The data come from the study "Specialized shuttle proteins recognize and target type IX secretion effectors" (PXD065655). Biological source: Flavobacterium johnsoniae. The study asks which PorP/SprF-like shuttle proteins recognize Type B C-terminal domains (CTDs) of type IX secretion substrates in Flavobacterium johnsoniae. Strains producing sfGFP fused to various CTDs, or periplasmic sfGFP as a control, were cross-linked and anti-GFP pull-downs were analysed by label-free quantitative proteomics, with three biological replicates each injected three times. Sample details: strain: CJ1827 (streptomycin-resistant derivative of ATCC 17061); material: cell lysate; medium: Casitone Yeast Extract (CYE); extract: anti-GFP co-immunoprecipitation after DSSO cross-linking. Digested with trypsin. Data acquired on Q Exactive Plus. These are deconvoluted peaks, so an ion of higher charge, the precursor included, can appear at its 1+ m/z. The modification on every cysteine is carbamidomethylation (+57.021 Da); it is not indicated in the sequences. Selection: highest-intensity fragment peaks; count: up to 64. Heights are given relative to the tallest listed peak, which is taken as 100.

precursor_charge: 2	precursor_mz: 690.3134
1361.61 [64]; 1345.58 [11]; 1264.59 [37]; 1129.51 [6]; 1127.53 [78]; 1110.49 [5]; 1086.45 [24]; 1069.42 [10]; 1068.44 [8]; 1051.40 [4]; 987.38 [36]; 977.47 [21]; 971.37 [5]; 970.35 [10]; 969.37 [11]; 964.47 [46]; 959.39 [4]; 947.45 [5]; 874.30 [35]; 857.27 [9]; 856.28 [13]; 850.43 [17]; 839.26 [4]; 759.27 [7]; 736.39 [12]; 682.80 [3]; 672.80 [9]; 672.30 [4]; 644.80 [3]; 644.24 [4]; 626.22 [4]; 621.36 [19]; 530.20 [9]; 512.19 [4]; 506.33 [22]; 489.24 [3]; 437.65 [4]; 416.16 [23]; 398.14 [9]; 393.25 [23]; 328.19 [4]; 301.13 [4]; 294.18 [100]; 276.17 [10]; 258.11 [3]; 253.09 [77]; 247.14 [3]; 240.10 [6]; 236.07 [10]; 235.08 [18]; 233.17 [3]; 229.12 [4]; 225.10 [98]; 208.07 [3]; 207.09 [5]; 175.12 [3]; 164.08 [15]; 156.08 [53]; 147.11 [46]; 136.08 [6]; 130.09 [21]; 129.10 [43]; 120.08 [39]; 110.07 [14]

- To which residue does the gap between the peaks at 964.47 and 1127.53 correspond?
  The spacing of 163.06 matches tyrosine (Y), whose residue mass is 163.06.

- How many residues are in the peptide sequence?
  11 amino acid residues.

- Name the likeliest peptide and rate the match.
  DHYNNN[Deamidated]DIVFK 0.99

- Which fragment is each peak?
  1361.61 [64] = ?; 1345.58 [11] = ?; 1264.59 [37] = y10+; 1129.51 [6] = ?; 1127.53 [78] = y9+; 1110.49 [5] = ?; 1086.45 [24] = b9+; 1069.42 [10] = b9-NH3+; 1068.44 [8] = b9-H2O+; 1051.40 [4] = ?; 987.38 [36] = b8+; 977.47 [21] = ?; 971.37 [5] = ?; 970.35 [10] = b8-NH3+; 969.37 [11] = b8-H2O+; 964.47 [46] = y8+; 959.39 [4] = a8+; 947.45 [5] = y8-NH3+; 874.30 [35] = b7+; 857.27 [9] = b7-NH3+; 856.28 [13] = b7-H2O+; 850.43 [17] = y7+; 839.26 [4] = ?; 759.27 [7] = b6+; 736.39 [12] = y6+; 682.80 [3] = ?; 672.80 [9] = ?; 672.30 [4] = ?; 644.80 [3] = ?; 644.24 [4] = b5+; 626.22 [4] = b5-H2O+; 621.36 [19] = y5+; 530.20 [9] = b4+; 512.19 [4] = b4-H2O+; 506.33 [22] = y4+; 489.24 [3] = ?; 437.65 [4] = b7++; 416.16 [23] = b3+; 398.14 [9] = b3-H2O+; 393.25 [23] = y3+; 328.19 [4] = int. DIV; 301.13 [4] = int. HY; 294.18 [100] = y2+; 276.17 [10] = y2-H2O+; 258.11 [3] = ?; 253.09 [77] = b2+; 247.14 [3] = int. VF; 240.10 [6] = ?; 236.07 [10] = ?; 235.08 [18] = b2-H2O+; 233.17 [3] = ?; 229.12 [4] = int. DI; 225.10 [98] = a2+; 208.07 [3] = ?; 207.09 [5] = ?; 175.12 [3] = ?; 164.08 [15] = ?; 156.08 [53] = ?; 147.11 [46] = y1+; 136.08 [6] = imm(Y); 130.09 [21] = y1-NH3+; 129.10 [43] = y1-H2O+; 120.08 [39] = imm(F); 110.07 [14] = imm(H)